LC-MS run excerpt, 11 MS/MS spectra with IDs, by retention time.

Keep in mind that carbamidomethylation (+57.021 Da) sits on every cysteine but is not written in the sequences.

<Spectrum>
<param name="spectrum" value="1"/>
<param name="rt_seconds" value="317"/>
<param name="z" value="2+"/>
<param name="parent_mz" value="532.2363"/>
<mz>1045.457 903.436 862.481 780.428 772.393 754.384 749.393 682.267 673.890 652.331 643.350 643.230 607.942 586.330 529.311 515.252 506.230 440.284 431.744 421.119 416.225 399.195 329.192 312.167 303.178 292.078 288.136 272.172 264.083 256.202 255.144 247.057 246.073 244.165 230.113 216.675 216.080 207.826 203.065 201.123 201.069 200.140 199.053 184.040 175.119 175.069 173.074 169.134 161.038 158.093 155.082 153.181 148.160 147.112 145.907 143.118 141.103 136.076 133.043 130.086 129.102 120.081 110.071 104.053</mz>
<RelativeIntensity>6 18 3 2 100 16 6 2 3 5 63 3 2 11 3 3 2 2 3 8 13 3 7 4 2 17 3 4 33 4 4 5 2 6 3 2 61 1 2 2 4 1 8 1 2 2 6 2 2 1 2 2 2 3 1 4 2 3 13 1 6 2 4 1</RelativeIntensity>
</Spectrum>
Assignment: CMEGGLSGPR
ID confidence: 0.99
Modified residues: only the fixed ones
Calculated mass: 1062.4586 Da
Error: -0.6 ppm
Share of listed intensity explained: 63%
Fragment ions: 104.053 (imm. M), 133.043 (a1), 155.082 (internal GP), 158.093 (y1-NH3), 175.119 (y1), 201.123 (internal LS), 255.144 (y2-NH3), 264.083 (a2), 272.172 (y2), 292.078 (b2), 312.167 (y3-NH3), 329.192 (y3), 399.195 (y4-NH3), 416.225 (y4), 421.119 (b3), 529.311 (y5), 586.330 (y6), 643.350 (y7), 754.384 (y8-H2O), 772.393 (y8), 903.436 (y9)

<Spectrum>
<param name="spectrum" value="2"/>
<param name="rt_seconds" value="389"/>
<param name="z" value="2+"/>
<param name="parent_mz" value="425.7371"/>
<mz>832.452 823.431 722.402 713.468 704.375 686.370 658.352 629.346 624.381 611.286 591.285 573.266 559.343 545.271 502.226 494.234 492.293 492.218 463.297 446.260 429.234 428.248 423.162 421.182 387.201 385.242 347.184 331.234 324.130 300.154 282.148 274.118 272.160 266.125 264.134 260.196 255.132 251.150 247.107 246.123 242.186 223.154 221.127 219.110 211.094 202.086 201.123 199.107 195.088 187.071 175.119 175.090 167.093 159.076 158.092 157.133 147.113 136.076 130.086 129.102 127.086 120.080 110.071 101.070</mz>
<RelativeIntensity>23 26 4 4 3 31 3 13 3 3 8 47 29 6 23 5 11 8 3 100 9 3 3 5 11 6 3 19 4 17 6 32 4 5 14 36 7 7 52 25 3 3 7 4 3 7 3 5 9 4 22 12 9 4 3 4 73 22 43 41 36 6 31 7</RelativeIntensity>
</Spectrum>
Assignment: QYLDALK
ID confidence: 0.99
Modified residues: none
Calculated mass: 849.4596 Da
Error: +0.0 ppm
Share of listed intensity explained: 55%
Fragment ions: 101.070 (a1), 129.102 (y1-H2O), 130.086 (y1-NH3), 136.076 (imm. Y), 147.113 (y1), 159.076 (internal DA-CO), 187.071 (internal DA), 242.186 (y2-H2O), 260.196 (y2), 264.134 (a2), 274.118 (b2-H2O), 300.154 (internal LDA), 331.234 (y3), 387.201 (b3-H2O), 428.248 (y4-H2O), 429.234 (y4-NH3), 446.260 (y4), 502.226 (b4-H2O), 559.343 (y5), 573.266 (b5-H2O), 722.402 (y6)

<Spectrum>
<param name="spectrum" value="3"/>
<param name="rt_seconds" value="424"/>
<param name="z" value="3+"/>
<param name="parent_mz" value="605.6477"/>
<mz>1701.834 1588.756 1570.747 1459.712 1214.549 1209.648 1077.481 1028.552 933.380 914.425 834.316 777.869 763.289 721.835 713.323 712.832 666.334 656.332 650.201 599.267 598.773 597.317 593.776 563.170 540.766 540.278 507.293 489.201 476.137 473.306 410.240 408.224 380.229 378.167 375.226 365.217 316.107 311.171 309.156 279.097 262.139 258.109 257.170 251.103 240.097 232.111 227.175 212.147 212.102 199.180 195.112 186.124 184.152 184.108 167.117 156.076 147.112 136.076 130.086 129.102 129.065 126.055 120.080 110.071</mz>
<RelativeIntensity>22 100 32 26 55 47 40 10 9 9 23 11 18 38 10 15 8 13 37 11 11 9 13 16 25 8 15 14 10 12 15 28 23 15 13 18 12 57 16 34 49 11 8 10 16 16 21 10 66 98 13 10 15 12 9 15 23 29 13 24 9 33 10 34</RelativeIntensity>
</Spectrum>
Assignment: LIEQYELREEHIDK
ID confidence: 0.99
Modified residues: none
Calculated mass: 1813.9210 Da
Error: +0.1 ppm
Share of listed intensity explained: 34%
Fragment ions: 110.071 (imm. H), 129.102 (y1-H2O), 130.086 (y1-NH3), 136.076 (imm. Y), 147.112 (y1), 199.180 (a2), 227.175 (b2), 262.139 (y2), 375.226 (y3), 666.334 (y10++), 1459.712 (y11), 1570.747 (y12-H2O), 1588.756 (y12), 1701.834 (y13)

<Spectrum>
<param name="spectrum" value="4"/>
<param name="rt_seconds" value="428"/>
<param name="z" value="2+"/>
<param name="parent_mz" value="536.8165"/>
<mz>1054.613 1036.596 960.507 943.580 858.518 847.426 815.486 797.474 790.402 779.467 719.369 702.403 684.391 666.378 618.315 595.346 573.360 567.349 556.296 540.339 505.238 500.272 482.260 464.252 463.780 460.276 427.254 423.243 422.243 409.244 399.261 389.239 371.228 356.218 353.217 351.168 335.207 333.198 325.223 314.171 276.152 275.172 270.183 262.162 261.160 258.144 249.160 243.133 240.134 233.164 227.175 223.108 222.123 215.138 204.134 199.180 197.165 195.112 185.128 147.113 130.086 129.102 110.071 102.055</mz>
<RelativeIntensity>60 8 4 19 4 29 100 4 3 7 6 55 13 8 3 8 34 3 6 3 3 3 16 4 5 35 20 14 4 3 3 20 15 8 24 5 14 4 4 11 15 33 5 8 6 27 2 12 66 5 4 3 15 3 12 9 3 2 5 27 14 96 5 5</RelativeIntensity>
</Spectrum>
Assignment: EKLEIALEK
ID confidence: 0.99
Modified residues: none
Calculated mass: 1071.6176 Da
Error: +0.8 ppm
Share of listed intensity explained: 69%
Fragment ions: 102.055 (a1), 129.102 (y1-H2O), 130.086 (y1-NH3), 147.113 (y1), 185.128 (internal IA), 215.138 (internal LE-CO), 240.134 (b2-H2O), 243.133 (internal LE), 258.144 (b2), 276.152 (y2), 314.171 (internal EIA), 353.217 (b3-H2O), 356.218 (internal LEI), 371.228 (b3), 389.239 (y3), 427.254 (internal LEIA), 460.276 (y4), 463.780 (y8-NH3++), 482.260 (b4-H2O), 500.272 (b4), 573.360 (y5), 595.346 (b5-H2O), 666.378 (b6-H2O), 684.391 (b6), 702.403 (y6), 779.467 (b7-H2O), 797.474 (b7), 815.486 (y7), 943.580 (y8)

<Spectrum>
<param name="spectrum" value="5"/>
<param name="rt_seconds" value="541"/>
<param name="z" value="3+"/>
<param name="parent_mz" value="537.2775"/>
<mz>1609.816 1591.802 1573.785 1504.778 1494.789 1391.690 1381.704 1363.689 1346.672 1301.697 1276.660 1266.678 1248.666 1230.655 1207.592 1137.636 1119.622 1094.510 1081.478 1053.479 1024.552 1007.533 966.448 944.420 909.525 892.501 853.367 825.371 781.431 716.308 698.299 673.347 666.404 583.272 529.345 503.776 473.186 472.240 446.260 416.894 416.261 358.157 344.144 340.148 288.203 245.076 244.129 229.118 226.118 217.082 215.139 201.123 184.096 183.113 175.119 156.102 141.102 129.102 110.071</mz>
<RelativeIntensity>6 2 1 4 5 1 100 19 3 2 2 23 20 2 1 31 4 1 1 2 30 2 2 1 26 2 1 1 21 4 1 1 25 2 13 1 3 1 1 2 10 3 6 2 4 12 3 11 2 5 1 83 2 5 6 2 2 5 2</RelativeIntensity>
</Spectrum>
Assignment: DLDELDKDHLQLR
ID confidence: 0.99
Modified residues: none
Calculated mass: 1608.8107 Da
Error: -0.0 ppm
Share of listed intensity explained: 90%
Fragment ions: 110.071 (imm. H), 175.119 (y1), 201.123 (a2), 217.082 (internal DE-CO), 229.118 (b2), 244.129 (internal DK), 245.076 (internal DE), 288.203 (y2), 340.148 (internal LDE-H2O), 344.144 (b3), 358.157 (internal LDE), 416.261 (y3), 446.260 (y7-H2O++), 472.240 (internal LDKD), 473.186 (b4), 503.776 (y8-H2O++), 529.345 (y4), 666.404 (y5), 781.431 (y6), 892.501 (y7-NH3), 909.525 (y7), 944.420 (b8), 1007.533 (y8-NH3), 1024.552 (y8), 1053.479 (a9), 1081.478 (b9), 1119.622 (y9-H2O), 1137.636 (y9), 1248.666 (y10-H2O), 1266.678 (y10), 1363.689 (y11-H2O), 1381.704 (y11), 1494.789 (y12), 1609.816 (p)

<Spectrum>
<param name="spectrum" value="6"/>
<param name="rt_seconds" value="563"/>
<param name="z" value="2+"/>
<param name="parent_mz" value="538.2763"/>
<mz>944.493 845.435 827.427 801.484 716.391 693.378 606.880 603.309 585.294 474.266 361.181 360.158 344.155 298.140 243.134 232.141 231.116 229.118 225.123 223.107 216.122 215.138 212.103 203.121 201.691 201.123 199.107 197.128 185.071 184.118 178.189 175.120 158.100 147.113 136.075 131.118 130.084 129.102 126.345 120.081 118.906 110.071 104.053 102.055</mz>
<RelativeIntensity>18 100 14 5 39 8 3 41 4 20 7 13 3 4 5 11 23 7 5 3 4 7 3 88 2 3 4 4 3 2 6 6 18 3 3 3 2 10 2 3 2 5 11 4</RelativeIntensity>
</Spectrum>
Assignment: MVEIEIEGR
ID confidence: 0.99
Modified residues: none
Calculated mass: 1074.5379 Da
Error: +0.1 ppm
Share of listed intensity explained: 81%
Fragment ions: 102.055 (imm. E), 104.053 (imm. M), 175.120 (y1), 201.123 (internal VE-CO), 203.121 (a2), 215.138 (internal EI-CO), 225.123 (internal EI-H2O), 229.118 (internal VE), 231.116 (b2), 232.141 (y2), 243.134 (internal EI), 344.155 (y3-NH3), 360.158 (b3), 361.181 (y3), 474.266 (y4), 585.294 (y5-H2O), 603.309 (y5), 716.391 (y6), 827.427 (y7-H2O), 845.435 (y7), 944.493 (y8)

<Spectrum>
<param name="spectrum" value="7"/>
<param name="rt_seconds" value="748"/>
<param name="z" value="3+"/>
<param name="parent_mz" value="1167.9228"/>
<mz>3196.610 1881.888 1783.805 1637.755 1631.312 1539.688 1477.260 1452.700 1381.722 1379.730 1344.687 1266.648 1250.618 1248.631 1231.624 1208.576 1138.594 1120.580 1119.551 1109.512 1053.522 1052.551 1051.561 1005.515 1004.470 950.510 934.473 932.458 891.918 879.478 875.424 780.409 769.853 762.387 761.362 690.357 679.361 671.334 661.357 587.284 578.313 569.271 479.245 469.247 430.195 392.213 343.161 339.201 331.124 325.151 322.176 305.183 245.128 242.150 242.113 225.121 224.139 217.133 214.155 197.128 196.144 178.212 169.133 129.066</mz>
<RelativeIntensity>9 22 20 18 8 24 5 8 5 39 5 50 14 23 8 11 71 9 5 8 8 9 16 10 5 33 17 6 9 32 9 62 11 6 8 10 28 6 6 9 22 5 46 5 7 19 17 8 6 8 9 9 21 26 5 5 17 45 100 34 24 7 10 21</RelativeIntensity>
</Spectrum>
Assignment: QIPFPSGTPLHANSM(ox)VSENVIQSTAVTTVSSGTK
ID confidence: 0.90
Modified residues: oxidation on M15
Calculated mass: 3500.7457 Da
Error: +0.2 ppm
Share of listed intensity explained: 67%
Fragment ions: 214.155 (a2), 217.133 (internal PF-CO), 224.139 (b2-H2O), 225.121 (b2-NH3), 242.113 (internal PSG), 242.150 (b2), 245.128 (internal PF), 305.183 (y3), 322.176 (b3-NH3), 325.151 (internal ENV-H2O), 331.124 (internal SEN), 339.201 (b3), 343.161 (internal ENV), 392.213 (y4), 430.195 (internal VSEN), 469.247 (b4-NH3), 479.245 (y5), 578.313 (y6), 587.284 (internal PFPSGT), 661.357 (y7-H2O), 679.361 (y7), 780.409 (y8), 879.478 (y9), 950.510 (y10), 1051.561 (y11), 1119.551 (y22-H2O++), 1120.580 (y12-H2O), 1138.594 (y12), 1248.631 (y13-H2O), 1266.648 (y13), 1379.730 (y14), 3196.610 (y32-CH4SO)

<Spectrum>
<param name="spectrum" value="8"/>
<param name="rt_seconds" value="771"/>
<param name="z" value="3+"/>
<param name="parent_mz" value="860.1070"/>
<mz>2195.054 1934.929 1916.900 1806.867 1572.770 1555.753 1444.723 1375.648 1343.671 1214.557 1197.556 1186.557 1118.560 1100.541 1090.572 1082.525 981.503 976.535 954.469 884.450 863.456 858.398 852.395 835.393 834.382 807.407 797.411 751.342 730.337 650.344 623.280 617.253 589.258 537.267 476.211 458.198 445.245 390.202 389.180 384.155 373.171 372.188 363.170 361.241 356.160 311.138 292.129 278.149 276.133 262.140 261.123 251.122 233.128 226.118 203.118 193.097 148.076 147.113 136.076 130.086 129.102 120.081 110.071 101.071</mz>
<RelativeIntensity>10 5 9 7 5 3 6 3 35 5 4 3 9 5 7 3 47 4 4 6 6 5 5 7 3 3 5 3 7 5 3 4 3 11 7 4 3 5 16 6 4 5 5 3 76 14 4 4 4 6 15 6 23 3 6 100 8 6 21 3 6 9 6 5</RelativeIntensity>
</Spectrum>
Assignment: FMNSHLQKPYEINLMEELTLK
ID confidence: 0.90
Modified residues: none
Calculated mass: 2577.2971 Da
Error: +0.8 ppm
Share of listed intensity explained: 17%
Fragment ions: 101.071 (imm. Q), 110.071 (imm. H), 120.081 (imm. F), 129.102 (y1-H2O), 130.086 (y1-NH3), 136.076 (imm. Y), 147.113 (y1), 251.122 (a2), 361.241 (y3), 589.258 (a5), 617.253 (b5), 730.337 (b6), 858.398 (b7), 863.456 (y7), 976.535 (y8), 1090.572 (y9), 1100.541 (b18-H2O++), 1375.648 (b11)

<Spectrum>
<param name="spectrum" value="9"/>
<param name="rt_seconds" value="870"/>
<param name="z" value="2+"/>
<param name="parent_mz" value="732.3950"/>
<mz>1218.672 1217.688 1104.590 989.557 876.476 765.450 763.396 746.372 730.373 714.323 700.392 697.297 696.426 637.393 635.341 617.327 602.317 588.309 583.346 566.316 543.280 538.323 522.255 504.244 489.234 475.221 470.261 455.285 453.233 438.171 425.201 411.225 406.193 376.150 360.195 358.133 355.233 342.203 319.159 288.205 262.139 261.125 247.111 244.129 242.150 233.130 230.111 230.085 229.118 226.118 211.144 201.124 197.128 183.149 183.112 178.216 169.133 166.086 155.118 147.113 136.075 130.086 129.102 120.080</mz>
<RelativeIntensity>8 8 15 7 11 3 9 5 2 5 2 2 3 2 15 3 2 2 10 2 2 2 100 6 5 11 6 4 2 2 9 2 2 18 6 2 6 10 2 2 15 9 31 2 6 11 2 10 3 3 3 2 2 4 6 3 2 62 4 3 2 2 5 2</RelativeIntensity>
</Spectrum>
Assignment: VM(ox)LDLLQIPYDK
ID confidence: 0.99
Modified residues: oxidation on M2
Calculated mass: 1462.7742 Da
Error: +0.9 ppm
Share of listed intensity explained: 73%
Fragment ions: 129.102 (y1-H2O), 130.086 (y1-NH3), 136.075 (imm. Y), 147.113 (y1), 183.112 (b2-CH4SO), 183.149 (internal IP-CO), 201.124 (internal LD-CO), 211.144 (internal IP), 229.118 (internal LD), 233.130 (internal M(ox)L-CO), 242.150 (internal LQ), 244.129 (y2-H2O), 247.111 (b2), 261.125 (internal M(ox)L), 262.139 (y2), 342.203 (internal LDL), 355.233 (internal LLQ), 360.195 (b3), 376.150 (internal M(ox)LD), 411.225 (b4-CH4SO), 425.201 (y3), 455.285 (internal LDLL), 470.261 (internal DLLQ), 475.221 (b4), 489.234 (internal M(ox)LDL), 504.244 (y4-H2O), 522.255 (y4), 588.309 (b5), 617.327 (y5-H2O), 635.341 (y5), 637.393 (b6-CH4SO), 700.392 (p-CH4SO++), 746.372 (y6-NH3), 763.396 (y6), 765.450 (b7-CH4SO), 876.476 (y7), 989.557 (y8), 1104.590 (y9), 1217.688 (y10)

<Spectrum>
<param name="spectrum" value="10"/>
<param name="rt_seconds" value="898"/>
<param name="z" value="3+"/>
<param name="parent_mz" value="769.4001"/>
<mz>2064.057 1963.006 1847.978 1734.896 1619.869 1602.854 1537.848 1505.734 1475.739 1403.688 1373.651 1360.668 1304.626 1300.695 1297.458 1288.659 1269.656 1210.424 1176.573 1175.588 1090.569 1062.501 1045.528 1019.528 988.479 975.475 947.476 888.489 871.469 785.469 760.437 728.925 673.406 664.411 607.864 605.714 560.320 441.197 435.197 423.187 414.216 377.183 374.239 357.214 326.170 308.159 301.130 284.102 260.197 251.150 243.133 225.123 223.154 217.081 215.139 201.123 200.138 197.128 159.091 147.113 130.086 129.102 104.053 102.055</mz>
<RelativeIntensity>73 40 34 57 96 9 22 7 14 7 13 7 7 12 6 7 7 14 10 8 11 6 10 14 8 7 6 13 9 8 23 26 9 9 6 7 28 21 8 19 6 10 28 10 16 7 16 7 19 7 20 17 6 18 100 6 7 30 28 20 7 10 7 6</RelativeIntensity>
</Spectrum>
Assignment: ELTDLDYRPIAMQSLWNIK
ID confidence: 0.99
Modified residues: none
Calculated mass: 2305.1777 Da
Error: +0.4 ppm
Share of listed intensity explained: 73%
Fragment ions: 102.055 (a1), 104.053 (imm. M), 129.102 (y1-H2O), 130.086 (y1-NH3), 147.113 (y1), 159.091 (imm. W), 201.123 (internal SL), 215.139 (a2), 217.081 (internal TD), 225.123 (b2-H2O), 243.133 (b2), 260.197 (y2), 301.130 (internal WN), 326.170 (b3-H2O), 357.214 (y3-NH3), 374.239 (y3), 414.216 (internal LWN), 435.197 (internal DYR), 441.197 (b4-H2O), 560.320 (y4), 673.406 (y5), 760.437 (y6), 871.469 (y7-NH3), 888.489 (y7), 988.479 (b8-H2O), 1019.528 (y8), 1090.569 (y9), 1269.656 (b11-H2O), 1300.695 (y11), 1602.854 (y13-NH3), 1619.869 (y13), 1734.896 (y14), 1847.978 (y15), 1963.006 (y16), 2064.057 (y17)

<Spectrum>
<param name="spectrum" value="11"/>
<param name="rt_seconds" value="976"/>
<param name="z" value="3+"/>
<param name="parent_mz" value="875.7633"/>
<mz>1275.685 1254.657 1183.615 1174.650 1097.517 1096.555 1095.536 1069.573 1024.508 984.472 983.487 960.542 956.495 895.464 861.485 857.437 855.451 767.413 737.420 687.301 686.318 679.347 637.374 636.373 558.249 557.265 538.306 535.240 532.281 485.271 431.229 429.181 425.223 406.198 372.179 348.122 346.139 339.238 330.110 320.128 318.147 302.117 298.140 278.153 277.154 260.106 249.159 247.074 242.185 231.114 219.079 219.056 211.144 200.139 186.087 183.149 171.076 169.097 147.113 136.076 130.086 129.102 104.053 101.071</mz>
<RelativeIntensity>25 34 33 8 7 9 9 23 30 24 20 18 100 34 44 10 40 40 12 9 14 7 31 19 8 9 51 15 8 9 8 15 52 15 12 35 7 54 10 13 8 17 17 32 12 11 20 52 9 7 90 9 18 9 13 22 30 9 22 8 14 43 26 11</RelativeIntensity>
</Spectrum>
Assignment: DMTPLKPAEMQEANLTSMVLFMK
ID confidence: 0.99
Modified residues: none
Calculated mass: 2624.2722 Da
Error: -1.6 ppm
Share of listed intensity explained: 67%
Fragment ions: 101.071 (imm. Q), 104.053 (imm. M), 129.102 (y1-H2O), 130.086 (y1-NH3), 147.113 (y1), 169.097 (internal PA), 183.149 (internal PL-CO), 186.087 (internal AN), 211.144 (internal PL), 219.079 (a2), 231.114 (internal MV), 242.185 (internal LK), 247.074 (b2), 260.106 (internal MQ), 278.153 (y2), 298.140 (internal PAE), 318.147 (internal SMV), 320.128 (a3), 330.110 (b3-H2O), 339.238 (internal PLK), 348.122 (b3), 425.223 (y3), 429.181 (internal PAEM), 431.229 (internal SMVL), 538.306 (y4), 636.373 (internal PLKPAE), 637.374 (y5), 686.318 (b12++), 855.451 (y7), 956.495 (y8), 983.487 (b9), 1069.573 (y9), 1183.615 (y10), 1254.657 (y11)

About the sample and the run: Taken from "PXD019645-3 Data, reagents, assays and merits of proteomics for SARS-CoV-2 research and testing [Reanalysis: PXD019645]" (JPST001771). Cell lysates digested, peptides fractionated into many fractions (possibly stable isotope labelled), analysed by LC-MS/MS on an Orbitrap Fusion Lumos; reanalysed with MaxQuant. Sample conditions: material: cells. Digestion: trypsin. Source instrument: Orbitrap Fusion Lumos.